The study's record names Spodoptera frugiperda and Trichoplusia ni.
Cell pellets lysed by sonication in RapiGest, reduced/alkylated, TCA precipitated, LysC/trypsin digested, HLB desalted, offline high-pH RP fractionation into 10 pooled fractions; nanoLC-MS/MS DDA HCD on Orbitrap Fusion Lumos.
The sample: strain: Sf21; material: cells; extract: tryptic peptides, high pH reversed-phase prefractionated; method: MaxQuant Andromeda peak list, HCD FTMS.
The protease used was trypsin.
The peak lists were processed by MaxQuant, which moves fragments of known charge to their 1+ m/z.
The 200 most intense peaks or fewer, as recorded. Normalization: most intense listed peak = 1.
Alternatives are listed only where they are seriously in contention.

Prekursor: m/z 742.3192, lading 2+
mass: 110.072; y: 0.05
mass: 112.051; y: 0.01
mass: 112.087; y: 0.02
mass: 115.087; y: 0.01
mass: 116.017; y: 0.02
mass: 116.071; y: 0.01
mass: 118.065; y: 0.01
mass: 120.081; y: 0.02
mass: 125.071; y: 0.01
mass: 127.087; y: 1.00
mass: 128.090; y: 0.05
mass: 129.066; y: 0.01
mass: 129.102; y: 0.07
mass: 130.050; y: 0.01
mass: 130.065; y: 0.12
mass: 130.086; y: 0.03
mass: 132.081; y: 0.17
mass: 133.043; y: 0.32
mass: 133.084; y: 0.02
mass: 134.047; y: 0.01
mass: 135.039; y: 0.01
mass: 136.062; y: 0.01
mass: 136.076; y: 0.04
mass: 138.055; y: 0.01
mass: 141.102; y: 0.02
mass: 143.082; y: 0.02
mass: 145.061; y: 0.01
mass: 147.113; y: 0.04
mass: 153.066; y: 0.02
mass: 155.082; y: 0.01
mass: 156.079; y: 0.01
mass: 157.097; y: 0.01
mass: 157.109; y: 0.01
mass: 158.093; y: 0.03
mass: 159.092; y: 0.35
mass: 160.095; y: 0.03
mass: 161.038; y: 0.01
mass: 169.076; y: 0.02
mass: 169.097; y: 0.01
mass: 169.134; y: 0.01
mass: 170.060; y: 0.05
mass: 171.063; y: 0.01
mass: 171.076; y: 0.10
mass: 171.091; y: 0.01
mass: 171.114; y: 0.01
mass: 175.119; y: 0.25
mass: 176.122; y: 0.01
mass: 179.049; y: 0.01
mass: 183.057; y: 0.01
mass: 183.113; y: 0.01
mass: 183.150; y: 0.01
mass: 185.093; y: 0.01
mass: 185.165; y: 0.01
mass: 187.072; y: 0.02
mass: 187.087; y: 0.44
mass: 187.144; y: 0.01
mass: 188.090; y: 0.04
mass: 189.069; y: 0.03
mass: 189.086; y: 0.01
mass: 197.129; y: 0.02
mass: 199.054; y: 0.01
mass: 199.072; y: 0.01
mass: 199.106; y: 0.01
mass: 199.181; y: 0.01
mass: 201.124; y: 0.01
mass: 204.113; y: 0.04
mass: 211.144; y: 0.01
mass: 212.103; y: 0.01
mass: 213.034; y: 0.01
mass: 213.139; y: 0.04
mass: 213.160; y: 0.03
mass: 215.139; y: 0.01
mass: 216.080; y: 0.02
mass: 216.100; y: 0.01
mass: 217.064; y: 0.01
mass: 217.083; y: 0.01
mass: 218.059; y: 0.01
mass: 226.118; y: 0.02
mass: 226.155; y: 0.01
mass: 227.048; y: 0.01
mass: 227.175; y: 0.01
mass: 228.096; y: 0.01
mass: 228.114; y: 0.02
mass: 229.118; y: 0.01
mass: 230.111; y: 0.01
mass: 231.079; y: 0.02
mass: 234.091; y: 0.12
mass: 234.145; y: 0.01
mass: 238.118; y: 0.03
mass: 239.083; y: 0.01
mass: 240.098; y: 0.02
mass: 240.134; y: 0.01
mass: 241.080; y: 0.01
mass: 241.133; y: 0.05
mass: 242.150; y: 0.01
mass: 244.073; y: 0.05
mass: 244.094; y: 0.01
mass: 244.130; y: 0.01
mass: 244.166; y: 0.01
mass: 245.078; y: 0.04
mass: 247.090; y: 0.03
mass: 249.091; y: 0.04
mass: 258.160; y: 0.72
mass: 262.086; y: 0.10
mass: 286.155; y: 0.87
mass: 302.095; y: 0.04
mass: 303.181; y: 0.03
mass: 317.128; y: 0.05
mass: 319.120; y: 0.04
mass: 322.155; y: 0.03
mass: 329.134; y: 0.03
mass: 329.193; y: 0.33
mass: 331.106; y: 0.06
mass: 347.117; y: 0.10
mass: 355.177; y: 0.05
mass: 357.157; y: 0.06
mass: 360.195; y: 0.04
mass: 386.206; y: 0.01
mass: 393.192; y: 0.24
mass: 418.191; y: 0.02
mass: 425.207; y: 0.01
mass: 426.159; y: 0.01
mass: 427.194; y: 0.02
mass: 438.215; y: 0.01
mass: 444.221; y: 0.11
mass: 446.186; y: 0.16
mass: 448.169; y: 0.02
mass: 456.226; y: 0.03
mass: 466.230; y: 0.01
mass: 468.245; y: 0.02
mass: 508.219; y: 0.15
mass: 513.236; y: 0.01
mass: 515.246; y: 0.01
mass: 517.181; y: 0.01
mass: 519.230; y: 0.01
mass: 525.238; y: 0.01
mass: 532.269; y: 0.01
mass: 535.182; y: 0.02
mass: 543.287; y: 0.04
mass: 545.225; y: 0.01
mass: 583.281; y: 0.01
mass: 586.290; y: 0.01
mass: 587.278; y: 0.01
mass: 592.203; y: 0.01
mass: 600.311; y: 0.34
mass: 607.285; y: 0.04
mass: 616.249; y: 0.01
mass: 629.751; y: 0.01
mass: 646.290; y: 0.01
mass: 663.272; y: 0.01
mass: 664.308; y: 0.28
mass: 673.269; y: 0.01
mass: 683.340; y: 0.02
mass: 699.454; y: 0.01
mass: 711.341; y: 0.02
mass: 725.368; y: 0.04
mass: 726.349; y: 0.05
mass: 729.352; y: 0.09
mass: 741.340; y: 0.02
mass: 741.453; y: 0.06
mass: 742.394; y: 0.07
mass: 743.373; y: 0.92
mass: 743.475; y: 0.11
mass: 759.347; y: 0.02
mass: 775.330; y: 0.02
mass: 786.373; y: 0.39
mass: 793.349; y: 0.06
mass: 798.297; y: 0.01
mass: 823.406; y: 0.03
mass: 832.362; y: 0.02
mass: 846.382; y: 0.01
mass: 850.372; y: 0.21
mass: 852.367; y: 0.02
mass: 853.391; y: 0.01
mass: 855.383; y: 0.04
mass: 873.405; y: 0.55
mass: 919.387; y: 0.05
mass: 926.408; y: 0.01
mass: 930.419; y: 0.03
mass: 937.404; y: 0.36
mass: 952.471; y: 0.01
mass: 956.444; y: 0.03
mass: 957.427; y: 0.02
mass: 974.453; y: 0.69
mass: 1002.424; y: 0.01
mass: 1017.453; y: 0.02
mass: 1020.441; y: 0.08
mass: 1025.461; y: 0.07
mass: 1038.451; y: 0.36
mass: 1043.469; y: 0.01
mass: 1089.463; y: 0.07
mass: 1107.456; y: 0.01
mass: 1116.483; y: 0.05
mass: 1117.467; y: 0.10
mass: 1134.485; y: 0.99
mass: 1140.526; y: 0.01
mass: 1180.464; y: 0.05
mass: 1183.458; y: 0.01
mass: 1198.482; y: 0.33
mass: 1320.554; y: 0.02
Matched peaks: y1 175.119, y2 322.155, y3 393.192, y4 508.219, y5 607.285, y6 664.308, y7 793.349, y8 850.372, y9 937.404, y10 1038.451, y11 1198.482, b2 286.155, b3 446.186, y1-H2O 157.109, y1-NH3 158.093, y3-CH4SO 329.193, y4-CH4SO 444.221, y5-CH4SO 543.287, y6-CH4SO 600.311, y7-CH4SO 729.352, y8-CH4SO 786.373, y8-H2O 832.362, y9-CH4SO 873.405, y9-H2O 919.387, y10-CH4SO 974.453, y10-H2O 1020.441, y11-CH4SO 1134.485, y11-H2O 1180.464, b5-H2O 616.249, a2 258.160, a3 418.191, int. GEG 244.094, R-NH3 immonium 112.087, C(cam) immonium 133.043, W immonium 159.092, C(cam) immonium+i 134.047, W immonium+i 160.095, y1+i 176.122
Sequences that fit:
#1 VWC(+57.02)TSGEGVDAM(+15.99)R (99%)
Modified residues: carbamidomethylation on C3 and oxidation on M12 | Formula: C60H94N18O22S2 | Monoisotopic mass: 1482.6231 Da | Error: +0.5 ppm | Explained intensity: 58% | Backbone bonds with an ion: 11 of 12 | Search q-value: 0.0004